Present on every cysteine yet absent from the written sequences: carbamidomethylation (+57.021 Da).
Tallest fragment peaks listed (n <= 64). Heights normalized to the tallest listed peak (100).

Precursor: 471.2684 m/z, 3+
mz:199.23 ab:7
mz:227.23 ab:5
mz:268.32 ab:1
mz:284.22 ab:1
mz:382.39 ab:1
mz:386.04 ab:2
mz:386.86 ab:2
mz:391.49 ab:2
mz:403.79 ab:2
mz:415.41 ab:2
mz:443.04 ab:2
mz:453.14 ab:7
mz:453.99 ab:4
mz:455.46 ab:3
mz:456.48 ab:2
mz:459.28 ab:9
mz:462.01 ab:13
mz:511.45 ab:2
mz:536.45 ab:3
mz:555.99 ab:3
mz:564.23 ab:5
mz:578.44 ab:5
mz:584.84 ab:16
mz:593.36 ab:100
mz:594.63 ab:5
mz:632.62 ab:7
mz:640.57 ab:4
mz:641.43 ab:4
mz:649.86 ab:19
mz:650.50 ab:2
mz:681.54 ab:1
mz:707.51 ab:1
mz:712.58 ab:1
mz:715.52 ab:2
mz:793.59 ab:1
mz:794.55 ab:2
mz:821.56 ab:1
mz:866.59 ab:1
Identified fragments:
415.41 y(3) +FIK(+8)
578.44 y(4) +Y
707.51 y(5) +E
821.56 y(6) +N
536.45 y(8)^2 +NK(+8)
593.36 y(9)^2 +N
649.86 y(10)^2 +L
227.23 b(2) +LL
455.46 b(4) +NN
199.23 a(2)
Matches:
#1 LLNNK(+8)NEYFIK(+8) (0.99)
Mods: a heavy SILAC label on K5 and a heavy SILAC label on K11; Formula: C53[13C]12H102N12[15N]4O18; Calculated mass: 1410.7842 Da; Backbone bonds with an ion: 8 of 10; Protein match: Uncharacterized protein (NWMN_1463, A0A0H3K8S8); Protein's organism: Staphylococcus aureus; Neutral mass: 1410.783 Da; Residues the ladder does not order: F9-K11

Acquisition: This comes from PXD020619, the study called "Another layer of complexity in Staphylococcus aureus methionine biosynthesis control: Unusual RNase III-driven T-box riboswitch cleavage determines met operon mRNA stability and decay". Sample species: Staphylococcus aureus subsp. aureus str. Newman. Conditions of this sample: strain: Newman; material: cells; medium: chemically defined medium without methionine; treatment: methionine addition after methionine deprivation; dose: 10 mM methionine. Digestion protease: trypsin. The fragment scans are low resolution (about ±0.5 m/z).